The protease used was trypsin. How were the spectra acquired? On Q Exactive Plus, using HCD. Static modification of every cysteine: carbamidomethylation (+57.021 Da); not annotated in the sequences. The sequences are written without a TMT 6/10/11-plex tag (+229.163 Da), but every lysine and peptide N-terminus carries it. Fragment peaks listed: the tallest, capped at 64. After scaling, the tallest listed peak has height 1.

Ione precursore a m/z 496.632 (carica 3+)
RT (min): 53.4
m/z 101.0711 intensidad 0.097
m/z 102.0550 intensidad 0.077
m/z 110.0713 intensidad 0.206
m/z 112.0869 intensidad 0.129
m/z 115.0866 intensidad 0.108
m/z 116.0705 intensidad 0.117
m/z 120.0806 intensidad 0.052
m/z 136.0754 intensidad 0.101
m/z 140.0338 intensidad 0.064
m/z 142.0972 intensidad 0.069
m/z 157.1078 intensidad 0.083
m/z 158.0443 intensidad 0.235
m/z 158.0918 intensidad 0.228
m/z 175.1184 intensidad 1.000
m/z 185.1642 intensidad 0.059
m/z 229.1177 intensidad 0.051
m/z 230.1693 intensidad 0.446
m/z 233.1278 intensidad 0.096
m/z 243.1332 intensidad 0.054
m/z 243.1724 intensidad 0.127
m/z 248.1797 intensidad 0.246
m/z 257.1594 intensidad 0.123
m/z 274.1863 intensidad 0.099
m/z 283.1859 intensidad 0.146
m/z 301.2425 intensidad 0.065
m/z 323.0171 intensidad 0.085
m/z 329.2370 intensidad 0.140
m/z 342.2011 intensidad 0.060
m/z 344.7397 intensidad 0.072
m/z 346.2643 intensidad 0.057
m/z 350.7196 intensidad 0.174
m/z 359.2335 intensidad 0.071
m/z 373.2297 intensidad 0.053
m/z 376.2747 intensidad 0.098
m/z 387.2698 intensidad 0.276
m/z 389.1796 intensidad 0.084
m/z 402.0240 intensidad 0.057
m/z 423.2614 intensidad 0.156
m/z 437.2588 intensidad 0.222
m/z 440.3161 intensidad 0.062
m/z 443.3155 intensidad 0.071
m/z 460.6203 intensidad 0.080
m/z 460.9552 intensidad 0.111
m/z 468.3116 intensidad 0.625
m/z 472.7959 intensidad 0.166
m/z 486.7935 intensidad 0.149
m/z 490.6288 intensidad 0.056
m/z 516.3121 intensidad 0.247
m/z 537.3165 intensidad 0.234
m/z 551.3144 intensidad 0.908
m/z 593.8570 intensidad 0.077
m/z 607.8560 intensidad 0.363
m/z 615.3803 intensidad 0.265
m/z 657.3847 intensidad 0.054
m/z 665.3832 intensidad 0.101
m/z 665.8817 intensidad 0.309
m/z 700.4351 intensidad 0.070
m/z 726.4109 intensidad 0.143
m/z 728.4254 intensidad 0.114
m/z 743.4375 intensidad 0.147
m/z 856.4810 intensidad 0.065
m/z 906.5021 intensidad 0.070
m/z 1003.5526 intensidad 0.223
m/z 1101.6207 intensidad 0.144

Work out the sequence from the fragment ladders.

For the precursor at m/z 496.632 in charge state 3+, the neutral mass is 1486.874 Da.

We read the y series from the C-terminus, starting from water plus a proton (19.018):
y1 175.1184: +156.1006 = R
y2 274.1863: +99.0679 = V
y3 387.2698: +113.0835 = L/I
y4 516.3121: +129.0423 = E
y5 615.3803: +99.0682 = V
y6 743.4375: +128.0572 = Q
y7 906.5021: +163.0646 = Y
y8 1003.5526: +97.0505 = P
Last y ion to whole peptide (MH+): 484.33 = a gap consistent with R + V, after taking off the terminal +229.16

We read the b series from the N-terminus, starting from a proton (1.007):
b1 329.2370: +328.2297 = V with the terminal +229.16
b(n) 1101.6207: +772.3837 = a stretch that the mass alone does not identify
Last b ion to whole peptide (MH+, less water): 368.25 = a stretch that the mass alone does not identify

Across the two ladders, b 329.2370 to the complement of y 1003.5526: 156.10 = R

Answer: the peptide is VRPYQVELVR, with calculated mass 1486.882 Da. The mass differences alone cannot distinguish L from I.

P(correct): 0.99
Assignments: 175.1184 y1, 274.1863 y2, 387.2698 y3, 516.3121 y4, 615.3803 y5, 743.4375 y6, 906.5021 y7, 1003.5526 y8, 329.2370 b1, 243.1724 b2++, 373.2297 b4++, 437.2588 b5++, 486.7935 b6++, 1101.6207 b7, 551.3144 b7++, 607.8560 b8++, 657.3847 b9++, 157.1078 y1-H2O, 158.0918 y1-NH3, 257.1594 y2-NH3, 726.4109 y6-NH3, 468.3116 b2-NH3, 283.1859 b3-NH3++, 728.4254 b4-NH3, 856.4810 b5-NH3, 301.2425 a1, 490.6288 prec-H2O+++, 229.1177 internal-VE, 243.1332 internal-EL, 342.2011 internal-VEL, 389.1796 internal-PYQ, 101.0711 imm. Q, 102.0550 imm. E, 112.0869 imm. R-NH3, 136.0754 imm. Y, 230.1693 whole tag